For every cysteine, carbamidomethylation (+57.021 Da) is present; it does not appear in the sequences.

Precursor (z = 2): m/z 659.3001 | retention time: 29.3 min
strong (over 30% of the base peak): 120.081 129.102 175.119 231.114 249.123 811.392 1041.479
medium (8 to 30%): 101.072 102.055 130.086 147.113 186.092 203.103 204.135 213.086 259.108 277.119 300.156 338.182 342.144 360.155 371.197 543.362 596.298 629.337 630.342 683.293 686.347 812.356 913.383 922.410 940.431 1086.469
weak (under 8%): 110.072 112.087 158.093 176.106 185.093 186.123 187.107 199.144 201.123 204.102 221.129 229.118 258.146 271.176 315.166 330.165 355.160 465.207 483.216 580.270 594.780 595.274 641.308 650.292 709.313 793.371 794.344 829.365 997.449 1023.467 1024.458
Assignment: EFTESQLQEGK plus a sodium ion in place of a proton (+21.982 Da), site not determined
How sure: 90%
Alternative assignments: none
Protein: Transgelin (TAGLN, Q01995); Protein positions: 162-172; Organism: Homo sapiens; Precursor neutral mass: 1316.586 Da
Assigned peaks:
101.072	imm(Q)
102.055	a1+
120.081	imm(F)
129.102	y1-H2O+
130.086	y1-NH3+
147.113	y1+
186.123	y2-H2O+
187.107	y2-NH3+
204.135	y2+
249.123	a2+
259.108	b2-H2O+
277.119	b2+
355.160	y3+
360.155	b3-H2O+
465.207	y4-H2O+
483.216	y4+
594.780	y10++
596.298	y5+
650.292	precursor-H2O++
793.371	y7-H2O+
811.392	y7+
922.410	y8-H2O+
940.431	y8+
1023.467	y9-H2O+
1024.458	y9-NH3+
1041.479	y9+

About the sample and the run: Origin (species): Homo sapiens. Cryo-milled skin was extracted step-wise into a cellular fraction (NaCl/CHAPS), a soluble ECM fraction (chaotrope) and an insoluble ECM fraction (CNBr digest). Each fraction was digested by FASP with trypsin and analysed by nanoLC C18 120-min gradient on an LTQ Orbitrap Velos with top-20 CID. The sample: material: skin, hip; extract: cellular fraction (NaCl/CHAPS). Proteins were digested with trypsin. MS instrument: LTQ Orbitrap Velos.